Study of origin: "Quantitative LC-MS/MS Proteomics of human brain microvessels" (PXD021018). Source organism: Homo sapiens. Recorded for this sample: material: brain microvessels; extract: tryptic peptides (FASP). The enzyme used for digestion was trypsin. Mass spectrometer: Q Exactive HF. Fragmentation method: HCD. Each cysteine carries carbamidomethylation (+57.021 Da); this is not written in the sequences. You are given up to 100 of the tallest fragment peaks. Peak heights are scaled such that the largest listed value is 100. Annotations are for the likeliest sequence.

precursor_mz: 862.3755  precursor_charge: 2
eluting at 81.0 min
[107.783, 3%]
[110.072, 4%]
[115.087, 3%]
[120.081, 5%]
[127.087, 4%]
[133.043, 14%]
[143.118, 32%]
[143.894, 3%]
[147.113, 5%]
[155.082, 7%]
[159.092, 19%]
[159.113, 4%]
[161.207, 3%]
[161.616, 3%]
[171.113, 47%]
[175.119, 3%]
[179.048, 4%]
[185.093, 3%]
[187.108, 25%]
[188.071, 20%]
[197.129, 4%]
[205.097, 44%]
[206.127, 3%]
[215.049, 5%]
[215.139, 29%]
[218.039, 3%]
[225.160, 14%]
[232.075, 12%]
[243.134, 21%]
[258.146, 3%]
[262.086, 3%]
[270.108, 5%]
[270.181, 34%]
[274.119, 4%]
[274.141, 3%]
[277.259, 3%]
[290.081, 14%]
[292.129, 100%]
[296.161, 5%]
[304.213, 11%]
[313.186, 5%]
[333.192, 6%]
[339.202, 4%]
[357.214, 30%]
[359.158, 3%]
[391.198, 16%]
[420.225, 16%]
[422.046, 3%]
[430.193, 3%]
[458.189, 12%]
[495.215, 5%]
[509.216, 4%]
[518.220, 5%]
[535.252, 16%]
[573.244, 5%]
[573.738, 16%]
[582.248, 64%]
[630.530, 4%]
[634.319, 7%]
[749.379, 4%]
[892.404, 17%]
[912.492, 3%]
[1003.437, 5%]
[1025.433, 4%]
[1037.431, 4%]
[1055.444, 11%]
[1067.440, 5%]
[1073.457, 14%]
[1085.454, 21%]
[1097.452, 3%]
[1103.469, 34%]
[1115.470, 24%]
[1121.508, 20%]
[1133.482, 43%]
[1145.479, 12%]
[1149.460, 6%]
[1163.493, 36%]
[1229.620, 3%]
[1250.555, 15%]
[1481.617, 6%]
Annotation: 147.113 -> y1 | 333.192 -> y2 | 420.225 -> y3 | 535.252 -> y4 | 634.319 -> y5 | 892.404 -> y7 | 1121.508 -> y9 | 1250.555 -> y10 | 1481.617 -> y12 | 243.134 -> b2 | 518.220 -> y4-NH3 | 1003.437 -> y8-NH3 | 296.161 -> b3-H2O | 215.139 -> a2 | 133.043 -> imm C(cam) | 159.092 -> imm W
Peptide: ELACETQEEVDSWK
Confidence: confident
Close rivals: none found
PTMs: only the fixed ones | Chemical formula: C72H110N18O29S | Theoretical neutral mass: 1722.7407 Da | Bond coverage: 9 of 13 | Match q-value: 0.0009 | Protein: Dynamin-1 (DNM1, Q05193) | Position in protein: 604-617 | Neutral mass: 1722.736 Da | Cleavage: one end was not made by the enzyme